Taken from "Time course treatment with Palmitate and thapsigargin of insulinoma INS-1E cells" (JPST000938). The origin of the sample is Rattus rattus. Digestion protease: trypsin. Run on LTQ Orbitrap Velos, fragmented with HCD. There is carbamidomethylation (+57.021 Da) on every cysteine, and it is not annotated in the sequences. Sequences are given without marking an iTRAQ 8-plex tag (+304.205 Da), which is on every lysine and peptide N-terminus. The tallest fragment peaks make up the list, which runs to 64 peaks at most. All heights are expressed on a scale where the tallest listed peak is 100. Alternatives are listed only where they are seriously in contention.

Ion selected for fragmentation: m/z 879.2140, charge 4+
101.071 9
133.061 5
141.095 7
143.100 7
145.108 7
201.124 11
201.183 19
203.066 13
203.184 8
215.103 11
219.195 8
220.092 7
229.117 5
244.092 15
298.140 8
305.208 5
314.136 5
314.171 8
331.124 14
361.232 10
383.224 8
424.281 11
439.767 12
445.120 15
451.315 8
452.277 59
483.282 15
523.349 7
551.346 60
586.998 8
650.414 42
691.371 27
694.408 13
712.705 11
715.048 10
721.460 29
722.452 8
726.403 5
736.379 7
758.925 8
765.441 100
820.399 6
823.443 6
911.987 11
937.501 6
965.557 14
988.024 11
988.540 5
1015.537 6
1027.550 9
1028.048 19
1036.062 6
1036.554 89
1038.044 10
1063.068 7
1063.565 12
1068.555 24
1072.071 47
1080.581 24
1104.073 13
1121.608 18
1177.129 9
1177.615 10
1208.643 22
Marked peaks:
451.32 → y1+ +K
721.46 → y3+ +RN
361.23 → y3++
726.40 → y10++
911.99 → y13++ +IEE
1068.56 → y16++ +PTD
712.71 → y16+++
1104.07 → y17++ +A
736.38 → y17+++
452.28 → b1+ +F
551.35 → b2+ +V
650.41 → b3+ +V
765.44 → b4+ +D
965.56 → b6+ +LS
1080.58 → b7+ +D
1208.64 → b8+ +Q
694.41 → y10-CH4SO++
1036.55 → y16-CH4SO++
1072.07 → y17-CH4SO++
424.28 → a1+
523.35 → a2+
201.12 → internal LS
203.07 → internal SD
215.10 → internal VD
229.12 → internal DL
244.09 → internal DQ
314.14 → internal PTD
314.17 → internal VVD
331.12 → internal SDQ
101.07 → imm Q
305.21 → tag ion
722.45 → y3+ isotope
Rank 1: FVVDLSDQVAPTDIEEGM[Oxidation]RVGVDRNK
Certainty: high, 99%
Mods: oxidation on M18
Elemental formula: C137[13C]14H249N41[15N]2O50S
Calculated monoisotopic mass: 3512.8395 Da
Error: -3.6 ppm
Explained intensity: 69%
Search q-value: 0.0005
Protein match: 26S proteasome regulatory subunit 7 (Psmc2, Q63347)
Position in protein: 121-146
Observed mass: 3512.827 Da